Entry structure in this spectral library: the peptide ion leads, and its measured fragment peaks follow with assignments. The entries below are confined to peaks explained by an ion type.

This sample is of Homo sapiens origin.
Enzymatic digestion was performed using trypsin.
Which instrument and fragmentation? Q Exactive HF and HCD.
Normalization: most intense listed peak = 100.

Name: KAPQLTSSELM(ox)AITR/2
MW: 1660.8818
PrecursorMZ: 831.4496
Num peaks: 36
158.092 6 y_1-17
175.119 27 y_1
200.138 14 b_2
259.139 9 y_2-17
276.167 16 y_2
297.154 8 internal-APQ
339.203 77 internal-PQL
440.249 16 internal-PQLT
460.290 16 y_4
510.339 7 a_5
538.329 6 b_5
607.315 8 y_5
656.411 16 y_6-64
674.343 9 y_12-18(2+)
699.882 47 y_13-64(2+)
720.407 18 y_6
722.868 10 y_13-18(2+)
723.373 18 y_13-17(2+)
731.882 68 y_13(2+)
767.396 8 y_14(2+)
799.451 38 p-64(2+)
849.438 11 y_7
872.484 24 y_8-64
936.481 28 y_8
959.517 51 y_9-64
1023.517 49 y_9
1060.562 100 y_10-64
1124.561 94 y_10
1173.647 83 y_11-64
1237.646 79 y_11
1301.702 16 y_12-64
1348.673 6 y_12-17
1365.688 15 y_12
1398.755 27 y_13-64
1462.758 16 y_13
1469.780 11 b_14-18
Probability correct: 99%